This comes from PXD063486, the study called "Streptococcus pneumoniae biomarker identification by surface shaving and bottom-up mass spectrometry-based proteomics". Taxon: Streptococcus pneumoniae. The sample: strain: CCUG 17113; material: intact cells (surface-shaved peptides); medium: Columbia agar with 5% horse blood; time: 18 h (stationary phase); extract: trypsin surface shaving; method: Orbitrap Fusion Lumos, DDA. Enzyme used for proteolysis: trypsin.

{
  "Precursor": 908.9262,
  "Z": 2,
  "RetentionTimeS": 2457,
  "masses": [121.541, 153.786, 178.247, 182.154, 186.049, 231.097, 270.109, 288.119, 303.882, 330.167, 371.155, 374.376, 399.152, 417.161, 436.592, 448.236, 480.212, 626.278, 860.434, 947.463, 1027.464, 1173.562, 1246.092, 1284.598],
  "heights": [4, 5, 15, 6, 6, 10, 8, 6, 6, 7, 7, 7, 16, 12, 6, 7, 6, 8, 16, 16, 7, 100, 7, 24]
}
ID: GETEVQPESPDTVVSDK
Est. probability: 90%
PTMs: none
Elemental formula: C75H121N19O33
Matched intensity: 74%
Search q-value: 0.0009
Precursor neutral mass: 1815.838 Da
Residues whose order the peaks leave open: G1-T3, V5-Q6, P7-E8, P10-V13, V14-K17
Annotated peaks:
  231.097 int. ET
  270.109 b3-H2O
  288.119 b3
  330.167 int. TEV
  399.152 b4-H2O
  417.161 b4
  448.236 y4
  626.278 b6-H2O
  860.434 y8
  947.463 y9
  1173.562 y11
  1284.598 y12-NH3